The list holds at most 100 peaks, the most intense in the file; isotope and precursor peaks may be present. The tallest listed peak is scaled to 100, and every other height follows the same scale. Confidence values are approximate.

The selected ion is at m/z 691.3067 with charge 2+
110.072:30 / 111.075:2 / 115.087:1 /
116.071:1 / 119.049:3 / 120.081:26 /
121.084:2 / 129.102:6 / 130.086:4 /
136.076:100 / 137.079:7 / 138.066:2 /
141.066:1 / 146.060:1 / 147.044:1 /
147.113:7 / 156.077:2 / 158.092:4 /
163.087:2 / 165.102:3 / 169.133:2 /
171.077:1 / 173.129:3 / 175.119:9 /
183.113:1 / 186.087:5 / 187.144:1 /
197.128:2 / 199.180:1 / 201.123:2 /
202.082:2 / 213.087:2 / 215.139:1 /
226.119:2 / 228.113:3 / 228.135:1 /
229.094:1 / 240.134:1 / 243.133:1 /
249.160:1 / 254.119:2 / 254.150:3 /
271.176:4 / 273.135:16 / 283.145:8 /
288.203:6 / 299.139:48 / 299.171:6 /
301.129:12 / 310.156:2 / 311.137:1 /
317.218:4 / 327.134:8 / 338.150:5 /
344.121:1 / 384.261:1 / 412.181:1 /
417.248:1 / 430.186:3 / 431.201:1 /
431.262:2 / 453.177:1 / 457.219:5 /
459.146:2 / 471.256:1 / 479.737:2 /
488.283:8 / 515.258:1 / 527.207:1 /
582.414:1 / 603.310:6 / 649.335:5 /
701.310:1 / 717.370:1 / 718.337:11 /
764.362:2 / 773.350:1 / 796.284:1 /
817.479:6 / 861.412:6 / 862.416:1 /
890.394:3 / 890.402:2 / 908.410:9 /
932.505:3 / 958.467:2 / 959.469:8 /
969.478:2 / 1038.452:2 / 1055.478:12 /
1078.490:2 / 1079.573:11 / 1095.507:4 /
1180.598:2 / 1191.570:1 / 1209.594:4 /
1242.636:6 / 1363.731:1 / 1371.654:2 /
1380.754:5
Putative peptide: YYFW[Trp->Kynurenin]DDGNGLK
Assignment confidence: probable
Formula: C65H84N14O20; Calculated mass: 1380.5986 Da; Precursor error: +0.2 ppm; Explained intensity: 54%; Backbone bonds with an ion: 8 of 10; Measured neutral mass: 1380.599 Da
Fragment matches:
147.113: y1 +K
317.218: y3 +GL
431.262: y4 +N
488.283: y5 +G
603.310: y6 +D
718.337: y7 +D
908.410: y8 +W[Trp->Kynurenin]
1055.478: y9 +F
327.134: b2 +YY
129.102: y1-H2O
130.086: y1-NH3
471.256: y5-NH3
701.310: y7-NH3
890.402: y8-H2O
1038.452: y9-NH3
299.139: a2
229.094: internal GNG
283.145: internal YF-CO
310.156: internal FW[Trp->Kynurenin]-CO
311.137: internal YF
338.150: internal FW[Trp->Kynurenin]
344.121: internal DGNG
453.177: internal FW[Trp->Kynurenin]D
120.081: imm(F)
136.076: imm(Y)
121.084: imm(F) 13C
137.079: imm(Y) 13C

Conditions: Organisms in this study: Spodoptera frugiperda and Trichoplusia ni. Cleavage enzyme: trypsin. Multiply charged fragments may be listed at their singly charged m/z, since the data were charge-deconvoluted.